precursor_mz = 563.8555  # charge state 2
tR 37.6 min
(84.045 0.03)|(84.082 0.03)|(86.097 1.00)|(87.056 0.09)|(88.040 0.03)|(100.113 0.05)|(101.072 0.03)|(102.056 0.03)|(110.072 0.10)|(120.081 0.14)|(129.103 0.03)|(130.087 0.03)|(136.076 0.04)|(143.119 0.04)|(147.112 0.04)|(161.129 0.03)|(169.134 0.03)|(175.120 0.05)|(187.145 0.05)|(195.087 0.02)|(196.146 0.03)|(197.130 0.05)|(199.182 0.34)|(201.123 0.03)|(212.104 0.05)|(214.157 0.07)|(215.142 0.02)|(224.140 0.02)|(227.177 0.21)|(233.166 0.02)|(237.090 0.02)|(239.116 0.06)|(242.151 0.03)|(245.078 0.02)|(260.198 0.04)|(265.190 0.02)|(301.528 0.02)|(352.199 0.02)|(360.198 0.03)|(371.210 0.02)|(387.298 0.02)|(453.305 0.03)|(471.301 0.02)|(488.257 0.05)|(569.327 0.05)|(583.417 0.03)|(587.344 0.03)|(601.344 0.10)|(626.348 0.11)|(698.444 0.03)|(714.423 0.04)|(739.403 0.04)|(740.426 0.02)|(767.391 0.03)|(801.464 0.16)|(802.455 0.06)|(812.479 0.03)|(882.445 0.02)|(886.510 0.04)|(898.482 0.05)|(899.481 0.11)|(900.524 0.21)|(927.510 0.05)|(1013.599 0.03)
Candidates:
  ILVSLLQANR (confidence 99%)
Mods: none
Elemental formula: C50H91N15O14
Error: +8.4 ppm
Matched intensity: 57%
Bonds covered: 8 of 9
Species: Homo sapiens
Residues whose order the peaks leave open: A8-N9
What each peak is: 84.045 is imm Q-17, 86.097 is imm L/I, 87.056 is imm N, 101.072 is imm Q, 175.120 is y1, 199.182 is a2, 201.123 is internal SL, 214.157 is internal LQ-28, 227.177 is b2, 242.151 is internal LQ, 360.198 is y3, 488.257 is y4, 601.344 is y5, 714.423 is y6, 801.464 is y7, 900.524 is y8, 1013.599 is y9

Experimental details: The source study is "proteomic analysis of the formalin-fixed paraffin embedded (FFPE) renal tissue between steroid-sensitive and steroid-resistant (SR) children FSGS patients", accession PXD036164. Organism: Homo sapiens. The sample: material: kidney biopsy, formalin-fixed paraffin-embedded; clinical group: focal segmental glomerulosclerosis (children). The protease here was trypsin. Spectra from Q Exactive HF, fragmentation method HCD.